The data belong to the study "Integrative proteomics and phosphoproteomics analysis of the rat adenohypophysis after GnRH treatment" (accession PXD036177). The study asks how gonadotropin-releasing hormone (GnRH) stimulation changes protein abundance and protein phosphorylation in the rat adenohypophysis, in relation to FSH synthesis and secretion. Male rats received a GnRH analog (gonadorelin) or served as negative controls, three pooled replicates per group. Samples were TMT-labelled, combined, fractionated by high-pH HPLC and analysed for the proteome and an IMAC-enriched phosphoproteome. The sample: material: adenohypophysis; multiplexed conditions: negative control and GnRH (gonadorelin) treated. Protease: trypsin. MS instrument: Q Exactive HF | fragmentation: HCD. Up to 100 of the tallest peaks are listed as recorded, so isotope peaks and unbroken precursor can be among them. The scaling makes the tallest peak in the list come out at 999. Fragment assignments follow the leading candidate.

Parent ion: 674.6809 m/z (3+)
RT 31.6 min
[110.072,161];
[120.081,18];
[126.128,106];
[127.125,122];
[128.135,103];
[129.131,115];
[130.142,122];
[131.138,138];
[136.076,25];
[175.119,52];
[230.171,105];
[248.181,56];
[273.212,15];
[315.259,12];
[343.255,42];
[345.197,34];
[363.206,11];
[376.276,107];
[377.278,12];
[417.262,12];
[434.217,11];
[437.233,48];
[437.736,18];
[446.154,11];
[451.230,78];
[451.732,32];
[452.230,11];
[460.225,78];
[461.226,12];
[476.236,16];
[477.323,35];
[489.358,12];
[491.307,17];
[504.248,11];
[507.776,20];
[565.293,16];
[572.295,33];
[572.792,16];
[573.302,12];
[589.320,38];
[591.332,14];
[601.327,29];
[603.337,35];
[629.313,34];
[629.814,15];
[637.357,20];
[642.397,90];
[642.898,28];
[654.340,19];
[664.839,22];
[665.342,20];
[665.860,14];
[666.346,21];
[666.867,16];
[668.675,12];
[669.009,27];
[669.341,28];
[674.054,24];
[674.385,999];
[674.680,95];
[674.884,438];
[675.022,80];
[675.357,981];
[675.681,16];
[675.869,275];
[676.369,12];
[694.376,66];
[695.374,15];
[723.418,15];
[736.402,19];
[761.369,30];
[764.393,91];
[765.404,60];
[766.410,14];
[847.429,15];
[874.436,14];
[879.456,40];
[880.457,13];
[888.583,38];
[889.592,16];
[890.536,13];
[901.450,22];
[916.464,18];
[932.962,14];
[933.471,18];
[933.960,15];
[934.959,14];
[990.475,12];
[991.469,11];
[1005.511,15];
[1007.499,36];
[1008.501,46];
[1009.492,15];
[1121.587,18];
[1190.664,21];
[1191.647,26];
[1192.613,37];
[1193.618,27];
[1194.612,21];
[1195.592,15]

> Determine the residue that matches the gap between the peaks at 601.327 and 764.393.
The observed gap, 163.066, agrees with the residue mass of tyrosine (Y), 163.063.

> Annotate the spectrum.
376.276 = y1 +K[+229.1629]; 477.323 = y2 +T; 637.357 = y3 +C[+57.0215]; 694.376 = y4 +G; 879.456 = y6 +NA; 1008.501 = y7 +E; 1121.587 = y8 +L; 601.327 = b3 +[+229.1629]-WAN; 764.393 = b4 +Y; 901.450 = b5 +H; 451.230 = b5^2+; 507.776 = b6^2+ +L; 572.295 = b7^2+ +E; 629.313 = b8^2+ +N; 664.839 = b9^2+ +A; 676.369 = y4-H2O; 990.475 = y7-H2O; 736.402 = a4; 668.675 = prec-H2O^3+; 669.009 = prec-NH3^3+; 674.680 = prec^3+; 110.072 = H immonium; 136.076 = Y immonium; 230.171 = whole tag; 126.128 = reporter; 127.125 = reporter; 128.135 = reporter; 129.131 = reporter; 130.142 = reporter; 131.138 = reporter; 377.278 = y1 isotope; 451.732 = b5^2+ isotope; 452.230 = b5^2+ 2nd isotope; 572.792 = b7^2+ isotope; 629.814 = b8^2+ isotope; 665.342 = b9^2+ isotope; 669.341 = prec-NH3^3+ isotope; 695.374 = y4 isotope; 880.457 = y6 isotope; 991.469 = y7-H2O isotope

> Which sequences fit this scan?
[+229.1629]-WANYHLENAGC[+57.0215]TK[+229.1629] (high)

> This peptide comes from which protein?
Lymphocyte cytosolic protein 1 (Lcp1, A0A8I6G984), residues 365 to 377 (shared; other genes: 1).

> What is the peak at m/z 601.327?
The ion observed at m/z 601.327 is b3. It represents the first 3 residues (WAN), charge 1+.

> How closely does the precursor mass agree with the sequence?
Theory gives m/z 674.6804; the error is then +0.7 ppm.

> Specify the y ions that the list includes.
y1, y2, y3, y4, y6, y7 and y8.